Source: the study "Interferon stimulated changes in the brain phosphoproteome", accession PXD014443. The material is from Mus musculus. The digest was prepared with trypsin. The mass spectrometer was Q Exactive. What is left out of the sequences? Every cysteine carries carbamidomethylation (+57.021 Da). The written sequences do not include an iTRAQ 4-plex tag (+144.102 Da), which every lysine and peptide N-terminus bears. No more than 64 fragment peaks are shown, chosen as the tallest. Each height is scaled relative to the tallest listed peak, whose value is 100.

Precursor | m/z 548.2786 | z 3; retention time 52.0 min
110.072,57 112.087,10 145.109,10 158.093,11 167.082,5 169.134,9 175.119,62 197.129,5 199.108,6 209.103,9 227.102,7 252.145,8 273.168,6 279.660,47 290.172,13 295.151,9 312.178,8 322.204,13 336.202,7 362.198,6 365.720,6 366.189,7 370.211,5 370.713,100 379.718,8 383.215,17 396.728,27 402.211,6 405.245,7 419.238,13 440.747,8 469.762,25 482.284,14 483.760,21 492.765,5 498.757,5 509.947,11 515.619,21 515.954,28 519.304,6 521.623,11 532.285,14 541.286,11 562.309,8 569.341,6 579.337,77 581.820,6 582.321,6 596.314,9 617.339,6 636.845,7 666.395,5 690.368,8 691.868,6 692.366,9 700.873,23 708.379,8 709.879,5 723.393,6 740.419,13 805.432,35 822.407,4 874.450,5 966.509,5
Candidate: QERLS(+79.97)PEPVAHR
Confidence: confident, 99%
Theoretical neutral mass: 1641.8110 Da | Mass error: +1.8 ppm | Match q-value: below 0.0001 | From protein: Smad nuclear-interacting protein 1 (Snip1, Q8BIZ6) | Species: Mus musculus | Observed mass: 1641.814 Da
Interpreted peaks: {"b5-H3PO4(2+)": 370.713, "y5": 579.337, "y1": 175.119, "imm. H": 110.072, "b3(2+)": 279.660, "y7": 805.432, "parent-H3PO4(3+) 13C": 515.954, "b7-H3PO4(2+)": 483.760, "parent-H3PO4(3+)": 515.619, "y3": 383.215, "b8-H3PO4(2+)": 532.285, "y4": 482.284, "b5-H3PO4": 740.419, "b6-H3PO4(2+)": 419.238, "y5(2+)": 290.172, "y1-NH3": 158.093, "b3-NH3": 541.286, "imm. R-NH3": 112.087, "whole tag": 145.109, "int AH": 209.103, "y2-NH3": 295.151, "int PV-CO": 169.134, "y5-NH3": 562.309, "y6-H2O": 690.368, "y2": 312.178, "y6": 708.379, "y3-NH3": 366.189, "int PE": 227.102, "b4(2+)": 336.202, "y11-H3PO4(2+)": 636.845, "b10-H3PO4(2+)": 617.339, "int PE-CO": 199.108, "b1": 273.168, "b9-H3PO4(2+) 13C": 582.321, "b9-H3PO4(2+)": 581.820, "b2": 402.211, "b7-H3PO4": 966.509, "int PV": 197.129, "y8-H3PO4": 874.450}